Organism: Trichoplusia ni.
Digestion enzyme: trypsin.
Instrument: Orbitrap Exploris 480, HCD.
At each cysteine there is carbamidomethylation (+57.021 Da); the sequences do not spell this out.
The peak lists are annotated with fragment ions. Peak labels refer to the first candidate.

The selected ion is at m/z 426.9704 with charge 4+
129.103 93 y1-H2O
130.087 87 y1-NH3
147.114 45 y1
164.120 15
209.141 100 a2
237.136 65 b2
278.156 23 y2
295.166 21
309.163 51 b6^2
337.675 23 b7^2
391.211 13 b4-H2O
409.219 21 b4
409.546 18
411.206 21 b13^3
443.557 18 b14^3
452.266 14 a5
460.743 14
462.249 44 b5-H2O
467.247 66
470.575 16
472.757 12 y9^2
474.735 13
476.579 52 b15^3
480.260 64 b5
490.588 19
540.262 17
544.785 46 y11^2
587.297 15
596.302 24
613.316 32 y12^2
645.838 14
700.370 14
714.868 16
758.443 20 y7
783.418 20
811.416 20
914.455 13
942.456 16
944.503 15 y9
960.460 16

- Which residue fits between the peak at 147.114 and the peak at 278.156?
  Spacing 131.042 -> methionine (M), residue mass 131.040.

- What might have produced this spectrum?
  HVATAHGSGEGARPVMK
Match confidence: 99%
Other candidates: nothing close

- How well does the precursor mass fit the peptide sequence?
  The calculated m/z equals 426.9704; accordingly, the error equals 0.0 ppm.

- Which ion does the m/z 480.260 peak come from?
  At m/z 480.260: b5, corresponding to the first 5 residues (HVATA), charge 1+.

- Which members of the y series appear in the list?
  y1, y2, y7, y9, y11 and y12.

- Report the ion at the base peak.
  The ion a2 accounts for m/z 209.141: the first 2 residues (HV), charge 1+, minus CO.